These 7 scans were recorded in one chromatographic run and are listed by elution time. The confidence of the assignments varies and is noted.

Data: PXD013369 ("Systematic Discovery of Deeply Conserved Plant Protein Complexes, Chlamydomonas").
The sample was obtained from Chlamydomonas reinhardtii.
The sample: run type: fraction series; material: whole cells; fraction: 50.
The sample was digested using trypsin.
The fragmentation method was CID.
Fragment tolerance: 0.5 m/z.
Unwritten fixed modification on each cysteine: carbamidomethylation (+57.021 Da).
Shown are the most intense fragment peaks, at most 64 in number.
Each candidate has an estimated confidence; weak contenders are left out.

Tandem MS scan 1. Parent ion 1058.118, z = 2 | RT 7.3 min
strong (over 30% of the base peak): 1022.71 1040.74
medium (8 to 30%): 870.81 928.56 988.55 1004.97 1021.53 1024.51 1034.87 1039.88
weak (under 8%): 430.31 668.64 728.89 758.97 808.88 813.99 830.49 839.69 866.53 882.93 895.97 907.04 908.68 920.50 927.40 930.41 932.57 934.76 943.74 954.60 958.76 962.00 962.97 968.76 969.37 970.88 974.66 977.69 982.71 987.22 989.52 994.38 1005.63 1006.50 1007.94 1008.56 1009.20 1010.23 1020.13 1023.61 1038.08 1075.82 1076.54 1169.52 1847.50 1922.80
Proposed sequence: unknown

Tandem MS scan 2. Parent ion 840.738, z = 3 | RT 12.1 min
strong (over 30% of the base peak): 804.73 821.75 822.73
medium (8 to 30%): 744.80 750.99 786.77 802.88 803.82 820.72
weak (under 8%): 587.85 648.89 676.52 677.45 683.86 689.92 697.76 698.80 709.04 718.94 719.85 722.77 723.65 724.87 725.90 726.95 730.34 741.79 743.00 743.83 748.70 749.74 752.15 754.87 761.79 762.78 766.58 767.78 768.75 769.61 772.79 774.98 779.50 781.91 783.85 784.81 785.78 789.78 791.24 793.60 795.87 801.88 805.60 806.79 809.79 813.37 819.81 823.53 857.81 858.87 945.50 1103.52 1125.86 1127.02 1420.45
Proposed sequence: no peptide assigned

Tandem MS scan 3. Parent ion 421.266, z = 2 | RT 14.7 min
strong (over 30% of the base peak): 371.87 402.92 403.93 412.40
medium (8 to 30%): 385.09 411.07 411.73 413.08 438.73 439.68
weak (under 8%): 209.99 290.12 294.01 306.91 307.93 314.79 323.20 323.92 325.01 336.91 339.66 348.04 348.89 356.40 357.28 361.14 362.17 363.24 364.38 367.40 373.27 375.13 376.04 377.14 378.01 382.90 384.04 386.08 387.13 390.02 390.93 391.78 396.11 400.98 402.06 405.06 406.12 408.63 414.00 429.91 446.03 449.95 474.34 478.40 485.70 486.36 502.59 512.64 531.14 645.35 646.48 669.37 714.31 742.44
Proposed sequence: not identified

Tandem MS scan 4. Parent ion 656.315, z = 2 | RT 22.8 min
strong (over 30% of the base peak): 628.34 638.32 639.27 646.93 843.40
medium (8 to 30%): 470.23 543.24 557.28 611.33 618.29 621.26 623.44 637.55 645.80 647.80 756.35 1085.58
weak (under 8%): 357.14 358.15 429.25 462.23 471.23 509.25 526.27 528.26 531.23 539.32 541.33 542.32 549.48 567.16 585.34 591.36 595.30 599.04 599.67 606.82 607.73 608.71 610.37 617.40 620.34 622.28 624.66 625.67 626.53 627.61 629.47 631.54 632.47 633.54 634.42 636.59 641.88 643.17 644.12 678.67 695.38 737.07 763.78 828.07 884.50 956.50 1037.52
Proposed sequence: no peptide assigned

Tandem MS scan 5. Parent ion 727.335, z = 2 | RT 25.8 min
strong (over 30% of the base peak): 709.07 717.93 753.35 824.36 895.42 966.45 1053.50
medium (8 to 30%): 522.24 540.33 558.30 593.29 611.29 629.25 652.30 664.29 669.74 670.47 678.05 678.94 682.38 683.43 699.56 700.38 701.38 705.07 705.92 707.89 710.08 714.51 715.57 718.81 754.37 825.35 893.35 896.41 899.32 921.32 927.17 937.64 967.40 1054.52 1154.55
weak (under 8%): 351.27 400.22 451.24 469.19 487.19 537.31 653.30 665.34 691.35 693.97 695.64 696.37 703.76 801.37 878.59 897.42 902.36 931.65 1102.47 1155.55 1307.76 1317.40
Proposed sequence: unassigned

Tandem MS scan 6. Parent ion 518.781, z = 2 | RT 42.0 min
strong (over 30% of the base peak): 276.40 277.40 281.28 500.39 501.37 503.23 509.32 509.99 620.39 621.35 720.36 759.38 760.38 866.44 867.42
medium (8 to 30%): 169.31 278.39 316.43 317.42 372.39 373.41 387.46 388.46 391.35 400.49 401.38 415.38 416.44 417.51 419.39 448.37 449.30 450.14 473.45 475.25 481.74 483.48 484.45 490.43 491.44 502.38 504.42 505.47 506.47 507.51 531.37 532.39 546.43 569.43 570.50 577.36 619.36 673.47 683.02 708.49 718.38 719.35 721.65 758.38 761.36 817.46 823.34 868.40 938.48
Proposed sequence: unassigned

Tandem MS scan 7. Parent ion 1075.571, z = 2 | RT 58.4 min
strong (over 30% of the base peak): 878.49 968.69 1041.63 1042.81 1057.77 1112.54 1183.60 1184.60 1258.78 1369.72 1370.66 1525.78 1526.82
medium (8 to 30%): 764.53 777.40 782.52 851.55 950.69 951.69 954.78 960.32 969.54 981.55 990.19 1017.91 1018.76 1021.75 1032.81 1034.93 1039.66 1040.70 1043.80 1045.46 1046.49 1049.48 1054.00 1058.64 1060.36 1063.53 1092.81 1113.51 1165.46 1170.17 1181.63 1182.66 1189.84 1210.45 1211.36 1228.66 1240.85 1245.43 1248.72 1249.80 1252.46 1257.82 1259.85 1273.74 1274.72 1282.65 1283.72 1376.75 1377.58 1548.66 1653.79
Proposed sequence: no peptide assigned